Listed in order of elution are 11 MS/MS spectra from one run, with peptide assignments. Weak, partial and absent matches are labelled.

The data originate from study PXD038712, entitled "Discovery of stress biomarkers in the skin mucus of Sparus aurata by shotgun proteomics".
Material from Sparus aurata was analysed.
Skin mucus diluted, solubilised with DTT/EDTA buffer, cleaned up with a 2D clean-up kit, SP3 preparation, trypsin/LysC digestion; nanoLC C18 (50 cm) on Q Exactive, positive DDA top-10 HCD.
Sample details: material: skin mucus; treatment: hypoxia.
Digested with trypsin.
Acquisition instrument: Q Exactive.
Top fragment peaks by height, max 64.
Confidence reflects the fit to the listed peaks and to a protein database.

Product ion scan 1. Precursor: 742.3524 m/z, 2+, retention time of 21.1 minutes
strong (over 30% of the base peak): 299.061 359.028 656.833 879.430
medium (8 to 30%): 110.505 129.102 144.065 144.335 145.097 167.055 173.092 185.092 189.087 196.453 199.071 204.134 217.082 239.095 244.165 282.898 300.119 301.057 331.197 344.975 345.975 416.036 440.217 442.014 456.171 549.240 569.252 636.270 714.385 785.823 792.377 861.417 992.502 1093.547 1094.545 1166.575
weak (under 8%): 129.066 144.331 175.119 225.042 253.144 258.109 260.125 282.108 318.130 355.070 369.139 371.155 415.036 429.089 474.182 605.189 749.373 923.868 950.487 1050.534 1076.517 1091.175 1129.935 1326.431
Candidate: DTTSSLPADHQSPK
Reliability: highly likely
Alternatives: none in contention
Residues whose order the peaks leave open: D1-T2, S4-L6, P7-Q11, P13-K14
Explained peaks:
129.10 → y1-H2O
189.09 → a2
199.07 → b2-H2O
217.08 → b2
244.17 → y2
300.12 → b3-H2O
318.13 → b3
331.20 → y3
440.22 → y8++
474.18 → b5-H2O
549.24 → internal PADHQ
636.27 → internal PADHQS
861.42 → y8-H2O
879.43 → y8
1166.58 → y11

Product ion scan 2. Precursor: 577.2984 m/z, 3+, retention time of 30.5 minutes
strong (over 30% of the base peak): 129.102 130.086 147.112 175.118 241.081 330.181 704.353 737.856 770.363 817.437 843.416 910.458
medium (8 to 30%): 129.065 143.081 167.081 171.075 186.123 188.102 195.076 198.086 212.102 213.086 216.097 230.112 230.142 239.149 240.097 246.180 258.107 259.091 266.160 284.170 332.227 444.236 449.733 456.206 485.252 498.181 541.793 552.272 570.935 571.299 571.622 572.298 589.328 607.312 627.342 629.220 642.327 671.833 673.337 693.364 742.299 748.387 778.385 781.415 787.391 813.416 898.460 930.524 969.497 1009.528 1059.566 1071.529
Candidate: VRELESEVEAEQRR
Reliability: almost certain
Alternatives: none in contention
Residues whose order the peaks leave open: V1-R2, L4-E5, S6-E7, V8-E9, A10-E11, Q12-R13
Explained peaks:
175.12 → y1
230.14 → y3++
239.15 → b2-NH3
330.18 → y5++
444.24 → y7++
552.27 → y9++
571.62 → p-NH3+++
627.34 → b5
642.33 → y5-NH3
673.34 → y11++
737.86 → y12++
778.39 → b13++
843.42 → b7
1071.53 → b9

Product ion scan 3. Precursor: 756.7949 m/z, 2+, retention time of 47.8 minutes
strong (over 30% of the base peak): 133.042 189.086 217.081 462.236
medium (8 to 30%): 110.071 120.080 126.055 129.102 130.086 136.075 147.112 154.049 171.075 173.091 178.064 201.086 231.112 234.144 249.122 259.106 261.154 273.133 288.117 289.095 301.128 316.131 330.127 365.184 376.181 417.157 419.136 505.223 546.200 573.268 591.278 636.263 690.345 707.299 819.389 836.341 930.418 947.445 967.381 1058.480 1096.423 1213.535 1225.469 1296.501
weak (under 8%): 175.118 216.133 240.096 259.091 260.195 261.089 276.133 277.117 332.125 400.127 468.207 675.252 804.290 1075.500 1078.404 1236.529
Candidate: SEAEEMEAMEDNK
Reliability: almost certain
Alternatives: none in contention
Residues whose order the peaks leave open: S1-E2
Explained peaks:
129.10 → y1-H2O
130.09 → y1-NH3
147.11 → y1
189.09 → a2
217.08 → b2
261.15 → y2
288.12 → b3
330.13 → internal EAE
332.13 → internal MEA
376.18 → y3
417.16 → b4
505.22 → y4
546.20 → b5
636.26 → y5
707.30 → y6
836.34 → y7
967.38 → y8
1078.40 → y9-H2O
1096.42 → y9
1225.47 → y10
1296.50 → y11
Another precursor seems to contribute: EFC(cam)QQEVEPMSK, 2+, precursor 756.33. Ions: y2 234.14, b2 277.12, y3 365.18, y4 462.24, y5 591.28, y6 690.35, y7 819.39, y8 947.45, y9 1075.50

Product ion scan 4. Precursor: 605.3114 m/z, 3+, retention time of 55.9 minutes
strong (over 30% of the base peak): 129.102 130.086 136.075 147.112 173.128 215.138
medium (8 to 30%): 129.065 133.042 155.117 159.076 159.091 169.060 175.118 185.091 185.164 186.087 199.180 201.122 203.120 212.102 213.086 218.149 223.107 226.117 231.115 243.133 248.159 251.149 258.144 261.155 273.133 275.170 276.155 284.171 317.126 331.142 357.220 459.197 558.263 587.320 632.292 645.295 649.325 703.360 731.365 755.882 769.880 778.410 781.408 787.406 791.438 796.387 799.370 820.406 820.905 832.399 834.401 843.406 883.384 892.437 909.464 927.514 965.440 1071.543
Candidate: SRIYEFENTRIEEK
Reliability: highly likely
Alternatives: none in contention
Residues whose order the peaks leave open: S1-I3, Y4-E5, E7-E12
Explained peaks:
129.10 → y1-H2O
130.09 → y1-NH3
136.08 → imm Y
147.11 → y1
258.14 → y2-H2O
276.16 → y2
357.22 → b3
632.29 → b5-NH3
649.33 → b5
769.88 → b12++
796.39 → b6
834.40 → b13++

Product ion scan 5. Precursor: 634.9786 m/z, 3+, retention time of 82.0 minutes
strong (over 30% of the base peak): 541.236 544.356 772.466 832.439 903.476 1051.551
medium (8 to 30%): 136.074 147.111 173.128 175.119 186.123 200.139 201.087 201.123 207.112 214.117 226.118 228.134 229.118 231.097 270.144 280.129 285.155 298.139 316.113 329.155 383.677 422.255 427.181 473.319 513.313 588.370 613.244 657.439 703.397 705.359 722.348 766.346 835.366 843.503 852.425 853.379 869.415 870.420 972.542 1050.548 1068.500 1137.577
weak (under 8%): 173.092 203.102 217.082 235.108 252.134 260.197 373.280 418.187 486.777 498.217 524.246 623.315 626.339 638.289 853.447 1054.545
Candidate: GRDPDPQSFAEDSQLLK
Reliability: almost certain
Alternatives: none in contention
Residues whose order the peaks leave open: G1-D3, P4-D5, S13-Q14
Explained peaks:
147.11 → y1
260.20 → y2
316.11 → internal AED
329.16 → b3
373.28 → y3
383.68 → b7++
418.19 → b8-H2O++
541.24 → b5
588.37 → y5
638.29 → b6
703.40 → y6
766.35 → b7
832.44 → y7
835.37 → b8-H2O
853.38 → b8
903.48 → y8
1050.55 → y9
1137.58 → y10

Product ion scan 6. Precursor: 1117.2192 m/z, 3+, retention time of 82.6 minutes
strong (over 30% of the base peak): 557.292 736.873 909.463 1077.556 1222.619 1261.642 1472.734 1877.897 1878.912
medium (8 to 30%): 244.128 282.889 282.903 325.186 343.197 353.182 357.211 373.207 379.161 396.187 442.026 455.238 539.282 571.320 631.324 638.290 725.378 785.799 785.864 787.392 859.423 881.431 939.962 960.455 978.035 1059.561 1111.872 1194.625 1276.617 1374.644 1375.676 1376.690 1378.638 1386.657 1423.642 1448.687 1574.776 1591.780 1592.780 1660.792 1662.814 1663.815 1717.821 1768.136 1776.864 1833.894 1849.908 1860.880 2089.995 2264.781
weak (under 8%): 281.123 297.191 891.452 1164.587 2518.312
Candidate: VGSVIFGNREYPNSAANTPNPSPAPSPAPSPEK
Reliability: almost certain
Alternatives: none in contention
Residues whose order the peaks leave open: V1-S3, I5-E10, P12-A15, P23-A24, P25-S26, P27-A28, P29-S30, P31-K33
Explained peaks:
244.13 → b3
325.19 → b4-H2O
343.20 → b4
353.18 → internal PSPA
357.21 → internal GSVI
373.21 → y3
396.19 → internal PNPS
455.24 → y9++
539.28 → y11++
557.29 → y5
631.32 → y13++
725.38 → y7
736.87 → y15++
787.39 → y16++
891.45 → y9-H2O
909.46 → y9
1059.56 → b10
1077.56 → y11
1164.59 → y12
1194.63 → a11
1222.62 → b11
1261.64 → y13
1375.68 → y14
1376.69 → y14 isotope
1472.73 → y15
1591.78 → b15
1592.78 → b15 isotope
1662.81 → b16
1663.82 → b16 isotope
1776.86 → b17
1849.91 → a18
1860.88 → b18-NH3
1877.90 → b18
1878.91 → b18 isotope

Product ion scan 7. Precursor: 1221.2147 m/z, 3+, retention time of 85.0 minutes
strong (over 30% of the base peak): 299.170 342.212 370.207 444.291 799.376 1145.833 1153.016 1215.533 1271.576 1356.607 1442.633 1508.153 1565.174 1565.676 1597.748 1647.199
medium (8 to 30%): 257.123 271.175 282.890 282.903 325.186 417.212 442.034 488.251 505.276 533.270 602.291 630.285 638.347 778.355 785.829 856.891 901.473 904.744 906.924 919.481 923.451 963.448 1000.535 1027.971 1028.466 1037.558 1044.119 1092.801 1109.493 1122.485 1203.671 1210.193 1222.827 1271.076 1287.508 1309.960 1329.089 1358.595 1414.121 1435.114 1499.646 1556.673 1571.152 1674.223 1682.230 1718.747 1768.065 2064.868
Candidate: GGIAAYNMGDGNVHSYENVDGSTTGRDYSNDVVAR
Reliability: highly likely
Alternatives: none in contention
Residues whose order the peaks leave open: G1-A4, G11-N12, V13-H14, N18-V19, G21-D27, Y28-D31, V32-R35
Explained peaks:
271.18 → a4
299.17 → b4
342.21 → a5
370.21 → b5
444.29 → y4
505.28 → a6
533.27 → b6
630.29 → b7-NH3
778.36 → b8
799.38 → y15++
856.89 → y16++
923.45 → y8
963.45 → y18++
1027.97 → y19++
1028.47 → y19++ isotope
1109.49 → y20++
1153.02 → y21++
1215.53 → p-NH3+++
1271.08 → y23++
1271.58 → y23++ isotope
1356.61 → y25++
1414.12 → y26++
1442.63 → y27++
1499.65 → y28-NH3++
1508.15 → y28++
1556.67 → y29-NH3++
1565.17 → y29++
1565.68 → y29++ isotope
1597.75 → y15
1682.23 → y31++
2064.87 → b20

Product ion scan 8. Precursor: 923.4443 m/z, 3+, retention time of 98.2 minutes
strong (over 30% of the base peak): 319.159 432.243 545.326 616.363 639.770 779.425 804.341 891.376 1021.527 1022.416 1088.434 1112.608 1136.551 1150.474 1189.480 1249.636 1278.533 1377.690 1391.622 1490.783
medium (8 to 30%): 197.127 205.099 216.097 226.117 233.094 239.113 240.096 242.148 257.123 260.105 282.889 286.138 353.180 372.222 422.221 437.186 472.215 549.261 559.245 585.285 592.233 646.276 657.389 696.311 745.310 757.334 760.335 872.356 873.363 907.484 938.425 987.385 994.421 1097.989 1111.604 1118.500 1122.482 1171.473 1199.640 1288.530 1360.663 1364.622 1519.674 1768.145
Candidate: GREESSGTSMQQLQLDNQYAILGDK
Reliability: almost certain
Alternatives: none in contention
Residues whose order the peaks leave open: G1-E4, G7-T8, G23-K25
Explained peaks:
242.15 → internal QL
257.12 → internal QQ
260.11 → internal MQ
286.14 → internal LGD
319.16 → y3
432.24 → y4
437.19 → b9-H2O++
472.22 → b4
545.33 → y5
559.25 → b5
616.36 → y6
639.77 → b12++
646.28 → b6
696.31 → b13++
760.34 → b14++
779.43 → y7
804.34 → b8
873.36 → b9-H2O
891.38 → b9
907.48 → y8
994.42 → a10
1021.53 → y9
1022.42 → b10
1122.48 → a11
1136.55 → y10
1150.47 → b11
1249.64 → y11
1278.53 → b12
1360.66 → y12-NH3
1377.69 → y12
1391.62 → b13
1490.78 → y13
1519.67 → b14

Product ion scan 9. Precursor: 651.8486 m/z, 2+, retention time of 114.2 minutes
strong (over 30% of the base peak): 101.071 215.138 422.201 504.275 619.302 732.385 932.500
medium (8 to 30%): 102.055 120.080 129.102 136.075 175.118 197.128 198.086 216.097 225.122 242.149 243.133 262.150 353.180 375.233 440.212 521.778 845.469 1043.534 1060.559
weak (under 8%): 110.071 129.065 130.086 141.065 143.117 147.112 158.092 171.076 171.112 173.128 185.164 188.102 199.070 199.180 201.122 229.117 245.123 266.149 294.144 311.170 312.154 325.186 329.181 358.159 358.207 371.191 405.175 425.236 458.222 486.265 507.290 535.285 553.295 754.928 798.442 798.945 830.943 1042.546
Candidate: ELQSIIDEISR
Reliability: almost certain
Alternatives: none in contention
Residues whose order the peaks leave open: E1-L2
Explained peaks:
101.07 → imm Q
102.06 → a1
158.09 → y1-NH3
173.13 → internal SI-CO
175.12 → y1
188.10 → internal QS-CO
198.09 → internal QS-H2O
201.12 → internal SI
215.14 → a2
216.10 → internal QS
225.12 → b2-H2O
229.12 → internal ID
242.15 → internal LQ
243.13 → b2
245.12 → y2-NH3
262.15 → y2
311.17 → internal LQS-H2O
329.18 → internal LQS
353.18 → b3-H2O
358.16 → internal IDE
358.21 → y3-NH3
371.19 → b3
375.23 → y3
440.21 → b4-H2O
458.22 → b4
486.27 → y4-H2O
504.28 → y4
521.78 → y9-H2O++
553.30 → b5-H2O
619.30 → y5
732.39 → y6
845.47 → y7
932.50 → y8
1042.55 → y9-H2O
1043.53 → y9-NH3
1060.56 → y9

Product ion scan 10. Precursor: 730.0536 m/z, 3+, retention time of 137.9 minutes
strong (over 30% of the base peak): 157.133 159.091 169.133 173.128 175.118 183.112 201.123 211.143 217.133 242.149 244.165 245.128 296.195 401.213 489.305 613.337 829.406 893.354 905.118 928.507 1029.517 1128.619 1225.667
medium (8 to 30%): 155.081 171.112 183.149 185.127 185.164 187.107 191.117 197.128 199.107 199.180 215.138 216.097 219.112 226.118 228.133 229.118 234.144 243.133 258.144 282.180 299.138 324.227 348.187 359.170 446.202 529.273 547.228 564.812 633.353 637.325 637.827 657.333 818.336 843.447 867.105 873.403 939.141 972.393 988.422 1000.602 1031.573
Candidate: FAPFNSVVTPPPVHYIQFK
Reliability: about even
Alternatives: none in contention
Explained peaks:
191.12 → a2
219.11 → b2
564.81 → y9++
613.34 → y10++
1031.57 → y8
1128.62 → y9
1225.67 → y10

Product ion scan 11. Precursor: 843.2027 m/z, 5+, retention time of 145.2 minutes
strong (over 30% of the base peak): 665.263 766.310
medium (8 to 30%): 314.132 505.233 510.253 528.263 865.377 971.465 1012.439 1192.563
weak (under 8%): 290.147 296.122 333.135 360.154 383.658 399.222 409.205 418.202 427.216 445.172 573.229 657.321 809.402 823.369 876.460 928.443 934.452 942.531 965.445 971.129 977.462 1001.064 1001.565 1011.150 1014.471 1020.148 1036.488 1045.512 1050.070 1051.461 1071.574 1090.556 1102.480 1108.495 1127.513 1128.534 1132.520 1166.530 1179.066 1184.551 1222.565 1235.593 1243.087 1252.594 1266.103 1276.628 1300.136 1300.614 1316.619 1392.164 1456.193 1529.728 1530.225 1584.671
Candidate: AAFPDTLTPIVQGHTDELWGLDIHPSMEQFVTC(cam)SQDR
Reliability: highly likely
Alternatives: none in contention
Residues whose order the peaks leave open: A1-F3, P4-T8, P9-H24, P25-Q29, Q35-R37
Explained peaks:
290.15 → b3
296.12 → internal PDT-H2O
314.13 → internal PDT
333.14 → y5++
360.15 → internal FPD
383.66 → y6++
399.22 → internal GLDI
418.20 → y3
427.22 → internal PDTL
445.17 → internal PSME
505.23 → y4
528.26 → internal PDTLT
573.23 → internal PSMEQ
665.26 → y5
766.31 → y6
865.38 → y7
1012.44 → y8
1051.46 → y18-H2O++
1132.52 → y29+++
1584.67 → y13